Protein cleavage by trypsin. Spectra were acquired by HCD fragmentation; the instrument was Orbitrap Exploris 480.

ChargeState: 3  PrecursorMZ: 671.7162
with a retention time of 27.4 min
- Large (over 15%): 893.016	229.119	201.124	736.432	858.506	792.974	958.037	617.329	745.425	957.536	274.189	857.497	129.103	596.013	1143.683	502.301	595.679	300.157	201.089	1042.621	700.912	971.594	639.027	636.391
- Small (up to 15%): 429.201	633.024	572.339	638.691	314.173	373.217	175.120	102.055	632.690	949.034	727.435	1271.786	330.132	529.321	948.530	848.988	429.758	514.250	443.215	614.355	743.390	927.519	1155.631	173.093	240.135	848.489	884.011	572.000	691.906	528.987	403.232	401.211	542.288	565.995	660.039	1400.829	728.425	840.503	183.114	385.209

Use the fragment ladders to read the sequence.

Converting the precursor at m/z 671.7162 (3+) to neutral mass gives 2012.127 Da.

y series, C-terminal residue first, counted from water plus a proton (19.018):
y1 175.120: +156.102 = R
y2 274.189: +99.069 = V
y3 403.232: +129.043 = E
y4 502.301: +99.069 = V
y5 617.329: +115.028 = D
y6 745.425: +128.096 = K
y7 858.506: +113.081 = L/I
y8 971.594: +113.088 = L/I
y10 1143.683: +172.089 = a gap, perhaps A + T
y11 1271.786: +128.103 = K
y12 1400.829: +129.043 = E
What remains between the final y ion and the whole peptide (MH+)? 612.31 = a gap that this step does not resolve

Stepping through the b ions from the N-terminus, beginning from a proton (1.007):
b2 229.119: +228.112 = a gap, perhaps D + L/I, or E + V, or M + P
b3 300.157: +71.038 = A
b4 429.201: +129.044 = E
b5 542.288: +113.087 = L/I
b? 1155.631: +613.343 = a gap that this step does not resolve

Across the two ladders, b 542.288 to the complement of y 1400.829: 71.02 = A

The steps fix [gap 228.112]AELAEK[gap 172.089]LLKDVEVR, where a mass stands for residues that they leave open. L is written for L/I.

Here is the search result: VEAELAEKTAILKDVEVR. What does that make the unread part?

228.112 = VE (calculated 228.111)
172.089 = TA (calculated 172.085)
Peptide mass: 2012.115 Da (calculated).

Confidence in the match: 0.99
Peak annotations:
175.120: y1
274.189: y2
403.232: y3
502.301: y4
617.329: y5
745.425: y6
373.217: y6 2+
858.506: y7
429.758: y7 2+
971.594: y8
1143.683: y10
572.339: y10 2+
1271.786: y11
636.391: y11 2+
1400.829: y12
700.912: y12 2+
736.432: y13 2+
792.974: y14 2+
857.497: y15 2+
572.000: y15 3+
893.016: y16 2+
595.679: y16 3+
957.536: y17 2+
638.691: y17 3+
229.119: b2
300.157: b3
429.201: b4
542.288: b5
1155.631: b11
840.503: y7-H2O
691.906: y12-H2O 2+
848.489: y15-H2O 2+
848.988: y15-NH3 2+
884.011: y16-H2O 2+
948.530: y17-H2O 2+
201.124: a2
173.093: int TA
201.089: int EA
314.173: int AEL
330.132: int EAE
385.209: int AELA
443.215: int EAEL
102.055: immonium E
596.013: y16 3+ isotope
639.027: y17 3+ isotope
949.034: y17-H2O 2+ isotope
958.037: y17 2+ isotope